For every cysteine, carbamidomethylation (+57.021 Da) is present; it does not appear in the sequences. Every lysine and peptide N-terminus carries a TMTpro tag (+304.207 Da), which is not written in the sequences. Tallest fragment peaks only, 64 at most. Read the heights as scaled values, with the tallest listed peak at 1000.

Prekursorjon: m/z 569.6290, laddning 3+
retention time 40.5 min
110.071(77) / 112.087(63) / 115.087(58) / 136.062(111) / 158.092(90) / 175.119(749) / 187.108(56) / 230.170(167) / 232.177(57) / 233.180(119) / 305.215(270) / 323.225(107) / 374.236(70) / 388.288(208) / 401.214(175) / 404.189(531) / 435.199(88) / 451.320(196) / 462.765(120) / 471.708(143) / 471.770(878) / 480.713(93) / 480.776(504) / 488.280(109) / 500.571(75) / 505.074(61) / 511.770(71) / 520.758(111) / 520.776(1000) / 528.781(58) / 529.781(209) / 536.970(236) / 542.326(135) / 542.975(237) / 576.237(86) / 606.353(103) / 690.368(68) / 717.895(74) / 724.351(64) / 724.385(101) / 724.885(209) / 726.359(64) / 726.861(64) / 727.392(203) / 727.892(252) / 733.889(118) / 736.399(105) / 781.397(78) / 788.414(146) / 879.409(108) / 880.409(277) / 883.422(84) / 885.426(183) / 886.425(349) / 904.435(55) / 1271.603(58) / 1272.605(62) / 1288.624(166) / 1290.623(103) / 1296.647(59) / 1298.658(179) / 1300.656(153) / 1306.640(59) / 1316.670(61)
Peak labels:
* 175.12 = y(1)
* 404.19 = y(4)
* 305.22 = tag ion
* 536.97 = parent-98^3
* 1288.62 = y(9)
* 488.28 = b(3)-98
* 158.09 = y(1)-17
* 576.24 = y(6)
* 717.90 = b(10)-98^2
* 112.09 = immonium R-17
* 1272.61 = y(9)-17 isotope
* 1271.60 = y(9)-17
Peptide candidates:
1. GGS[Phospho]LKGDGGDR (secure, 99%)
Mods: phosphorylation on S3; Monoisotopic mass: 1705.8646 Da; Backbone bonds with an ion: 4 of 10; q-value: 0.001; Organism: Homo sapiens; Observed mass: 1705.865 Da; Residues whose order the peaks leave open: G1-G2, S3-K5, G6-D7, G8-D10

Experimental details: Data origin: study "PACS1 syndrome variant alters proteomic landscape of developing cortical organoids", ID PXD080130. Organism(s): Homo sapiens. Sample conditions: material: cortical organoids. Proteins were subjected to digestion with trypsin. Spectra from Orbitrap Fusion Lumos, fragmentation method HCD.